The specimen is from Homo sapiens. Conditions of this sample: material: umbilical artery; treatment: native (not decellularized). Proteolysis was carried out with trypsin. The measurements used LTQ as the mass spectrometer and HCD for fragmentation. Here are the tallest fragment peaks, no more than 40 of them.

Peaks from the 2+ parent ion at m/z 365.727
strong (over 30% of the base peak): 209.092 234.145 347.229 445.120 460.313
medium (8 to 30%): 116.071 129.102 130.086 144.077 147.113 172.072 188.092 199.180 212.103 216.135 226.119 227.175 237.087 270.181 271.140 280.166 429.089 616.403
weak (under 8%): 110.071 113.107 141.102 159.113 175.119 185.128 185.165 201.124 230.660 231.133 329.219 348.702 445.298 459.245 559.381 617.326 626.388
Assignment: NGVILSK
Conf.: 99%
Theoretical neutral mass: 729.4385 Da
Explained intensity: 55%
Protein match: Transgelin (TAGLN, Q01995)
Protein's organism: Homo sapiens
Observed mass: 729.439 Da
Fragment matches: y1-H2O (129.102), y1-NH3 (130.086), a2 (144.077), y1 (147.113), b2 (172.072), internal IL-CO (199.180), internal LS (201.124), y2-H2O (216.135), internal IL (227.175), y4^2 (230.660), y2 (234.145), internal GVI (270.181), b3 (271.140), y3-H2O (329.219), y3 (347.229), y4 (460.313), y5 (559.381), y6 (616.403)